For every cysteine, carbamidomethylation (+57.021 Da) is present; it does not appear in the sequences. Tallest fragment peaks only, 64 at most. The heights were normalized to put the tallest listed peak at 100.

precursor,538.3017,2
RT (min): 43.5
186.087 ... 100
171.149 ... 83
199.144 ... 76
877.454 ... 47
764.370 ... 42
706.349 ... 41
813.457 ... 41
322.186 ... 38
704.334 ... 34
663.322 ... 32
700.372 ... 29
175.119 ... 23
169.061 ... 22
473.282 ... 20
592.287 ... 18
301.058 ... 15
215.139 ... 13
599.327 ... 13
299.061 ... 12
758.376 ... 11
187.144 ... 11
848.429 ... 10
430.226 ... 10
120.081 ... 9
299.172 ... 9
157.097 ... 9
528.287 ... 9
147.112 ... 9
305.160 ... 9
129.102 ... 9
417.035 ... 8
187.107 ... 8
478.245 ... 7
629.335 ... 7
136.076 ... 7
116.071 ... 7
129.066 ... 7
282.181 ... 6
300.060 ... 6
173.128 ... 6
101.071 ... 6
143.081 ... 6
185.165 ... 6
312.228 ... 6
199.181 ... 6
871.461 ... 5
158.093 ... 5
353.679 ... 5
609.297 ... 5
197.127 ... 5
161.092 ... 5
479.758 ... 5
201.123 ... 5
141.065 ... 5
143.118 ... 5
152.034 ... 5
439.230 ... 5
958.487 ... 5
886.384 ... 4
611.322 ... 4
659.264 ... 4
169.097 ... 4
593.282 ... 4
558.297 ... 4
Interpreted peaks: 158.093 is y1-NH3 | 171.149 is a2 | 175.119 is y1 | 199.144 is b2 | 312.228 is b3 | 430.226 is y8-H2O^2 | 439.230 is y8^2 | 478.245 is y4 | 479.758 is y9-H2O^2 | 528.287 is y5-CH4SO | 592.287 is y5 | 599.327 is y6-CH4SO | 663.322 is y6 | 700.372 is y7-CH4SO | 764.370 is y7 | 813.457 is y8-CH4SO | 877.454 is y8
Best match: VVLTANGVM[Oxidation]R
Posterior probability: 0.99
Elemental formula: C45H82N14O14S
Theoretical neutral mass: 1074.5856 Da
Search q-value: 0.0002

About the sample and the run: The sample derives from Marchantia polymorpha. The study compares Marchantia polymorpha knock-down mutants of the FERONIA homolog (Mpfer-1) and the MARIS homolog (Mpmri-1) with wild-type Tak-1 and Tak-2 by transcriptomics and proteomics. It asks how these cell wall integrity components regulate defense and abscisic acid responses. Protease used: trypsin. Instrument: Q Exactive Plus (fragmentation by HCD).